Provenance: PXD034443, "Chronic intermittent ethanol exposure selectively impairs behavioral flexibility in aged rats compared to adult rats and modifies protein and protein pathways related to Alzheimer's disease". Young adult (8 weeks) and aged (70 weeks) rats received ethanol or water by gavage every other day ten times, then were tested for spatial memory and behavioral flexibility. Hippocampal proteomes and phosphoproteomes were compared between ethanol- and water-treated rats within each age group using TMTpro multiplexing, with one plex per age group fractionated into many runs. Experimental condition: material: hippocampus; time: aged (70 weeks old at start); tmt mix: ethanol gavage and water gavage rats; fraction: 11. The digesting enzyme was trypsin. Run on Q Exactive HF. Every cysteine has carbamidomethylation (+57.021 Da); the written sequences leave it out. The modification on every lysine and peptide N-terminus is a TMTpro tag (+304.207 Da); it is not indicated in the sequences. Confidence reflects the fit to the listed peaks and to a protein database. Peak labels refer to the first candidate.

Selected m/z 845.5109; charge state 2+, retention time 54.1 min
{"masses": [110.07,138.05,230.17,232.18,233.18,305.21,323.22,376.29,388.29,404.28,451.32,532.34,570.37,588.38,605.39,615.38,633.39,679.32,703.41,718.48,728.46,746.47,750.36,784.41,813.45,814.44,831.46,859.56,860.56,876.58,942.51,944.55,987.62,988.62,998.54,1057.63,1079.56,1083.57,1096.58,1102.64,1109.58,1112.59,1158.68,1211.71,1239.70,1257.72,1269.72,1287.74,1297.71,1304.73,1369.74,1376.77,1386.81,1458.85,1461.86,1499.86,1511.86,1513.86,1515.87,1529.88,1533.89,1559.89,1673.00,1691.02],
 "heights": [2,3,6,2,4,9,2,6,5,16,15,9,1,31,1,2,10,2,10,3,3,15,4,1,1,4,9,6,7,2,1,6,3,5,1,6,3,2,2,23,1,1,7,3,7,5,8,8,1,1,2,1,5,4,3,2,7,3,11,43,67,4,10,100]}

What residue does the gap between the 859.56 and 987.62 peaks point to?
Gap 128.06: glutamine (Q), residue mass 128.06.

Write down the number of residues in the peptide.
It contains 9 residues.

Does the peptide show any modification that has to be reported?
No, nothing to report.

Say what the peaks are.
- 451.32: y1 +K
- 588.38: y2 +H
- 703.41: y3 +D
- 831.46: y4 +Q
- 944.55: y5 +L
- 1057.63: y6 +L
- 1158.68: y7 +T
- 404.28: b1 +V
- 532.34: b2 +Q
- 633.39: b3 +T
- 746.47: b4 +L
- 859.56: b5 +L
- 987.62: b6 +Q
- 1102.64: b7 +D
- 1239.70: b8 +H
- 570.37: y2-H2O
- 813.45: y4-H2O
- 814.44: y4-NH3
- 1269.72: y8-NH3
- 615.38: b3-H2O
- 728.46: b4-H2O
- 376.29: a1
- 605.39: a3
- 718.48: a4
- 1211.71: a8
- 110.07: imm H
- 305.21: cleaved tag

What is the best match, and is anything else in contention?
VQTLLQDHK - 99%

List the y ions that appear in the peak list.
y1, y2, y3, y4, y5, y6 and y7.

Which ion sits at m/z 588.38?
At m/z 588.38: y2, corresponding to the last 2 residues (HK), charge 1+.

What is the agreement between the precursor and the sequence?
That is an error of +0.1 ppm, since the calculated m/z is 845.5108.

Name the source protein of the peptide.
Mitochondrial nicotinamide adenine dinucleotide transporter SLC25A51 (Slc25a51, Q52KK3), residues 142 to 150 (other genes whose proteins hold it: 1).